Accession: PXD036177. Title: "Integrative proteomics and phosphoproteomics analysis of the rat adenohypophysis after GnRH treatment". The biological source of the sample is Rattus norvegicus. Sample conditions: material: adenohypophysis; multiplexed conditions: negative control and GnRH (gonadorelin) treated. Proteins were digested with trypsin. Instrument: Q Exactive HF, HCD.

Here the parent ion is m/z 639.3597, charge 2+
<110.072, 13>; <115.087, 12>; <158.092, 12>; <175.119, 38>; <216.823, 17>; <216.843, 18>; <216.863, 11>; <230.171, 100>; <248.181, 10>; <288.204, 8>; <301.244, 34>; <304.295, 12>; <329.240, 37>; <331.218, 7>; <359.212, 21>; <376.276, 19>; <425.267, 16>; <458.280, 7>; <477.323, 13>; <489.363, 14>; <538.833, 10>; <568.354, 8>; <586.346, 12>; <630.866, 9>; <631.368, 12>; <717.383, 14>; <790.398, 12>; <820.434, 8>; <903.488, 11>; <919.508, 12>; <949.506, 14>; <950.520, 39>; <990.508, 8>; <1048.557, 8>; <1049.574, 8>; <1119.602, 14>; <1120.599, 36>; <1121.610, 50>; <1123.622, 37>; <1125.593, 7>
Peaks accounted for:
y_1: 175.119
y_2: 288.204
y_7: 820.434
y_8: 919.508
b_1: 359.212
b_2: 458.280
b_3: 586.346
b_4: 717.383
b_6: 903.488
b_7: 990.508
y_1-NH3: 158.092
a_1: 331.218
cleaved tag: 230.171
Ranking:
1) [TMT6plex]-EVQMVSSLR, 99%
Mods: a TMT 6/10/11-plex tag on the N-terminus
Formula: C51[13C]4H97N14[15N]O17S
Mass error: +2.8 ppm
Share of listed intensity explained: 34%
Observed mass: 1276.705 Da